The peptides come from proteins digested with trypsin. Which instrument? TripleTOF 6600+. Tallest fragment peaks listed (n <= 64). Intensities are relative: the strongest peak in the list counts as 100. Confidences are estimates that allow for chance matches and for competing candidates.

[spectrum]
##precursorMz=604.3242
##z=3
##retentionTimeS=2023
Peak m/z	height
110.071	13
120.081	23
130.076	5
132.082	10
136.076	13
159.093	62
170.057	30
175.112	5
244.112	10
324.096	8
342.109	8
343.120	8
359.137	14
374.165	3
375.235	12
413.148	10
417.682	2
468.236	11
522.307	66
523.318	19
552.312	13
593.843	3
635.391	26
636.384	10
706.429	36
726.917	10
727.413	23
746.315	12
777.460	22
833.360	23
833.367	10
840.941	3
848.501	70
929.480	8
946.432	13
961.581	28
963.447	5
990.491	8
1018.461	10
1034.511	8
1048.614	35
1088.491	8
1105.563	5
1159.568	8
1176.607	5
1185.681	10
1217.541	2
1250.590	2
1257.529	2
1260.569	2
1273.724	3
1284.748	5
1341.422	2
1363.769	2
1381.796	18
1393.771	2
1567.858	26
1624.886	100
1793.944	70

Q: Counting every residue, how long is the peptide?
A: Length: 17 residues.

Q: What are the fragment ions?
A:
375.235 y3 +LSR
522.307 y4 +F
635.391 y5 +L
706.429 y6 +A
777.460 y7 +A
848.501 y8 +A
961.581 y9 +I
1048.614 y10 +S
1185.681 y11 +H
1284.748 y12 +V
1381.796 y13 +P
726.917 y14++ +A
1567.858 y15 +D
1624.886 y16 +G
244.112 b2 +WG
359.137 b3 +D
1034.511 b10
1105.563 b11 +A
1363.769 y13-H2O
110.071 H immonium
120.081 F immonium
159.093 W immonium

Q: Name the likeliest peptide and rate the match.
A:
* WGDAPVHSIAAALFLSR (prob. 0.99)

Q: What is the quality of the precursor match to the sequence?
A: The error is -1.0 ppm, given a calculated m/z of 604.3248.

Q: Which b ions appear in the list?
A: b2, b3, b10 and b11.

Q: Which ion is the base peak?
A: mz=1624.886; ion=y16; description=the last 16 residues (GDAPVHSIAAALFLSR), charge 1+

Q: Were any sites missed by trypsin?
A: Zero.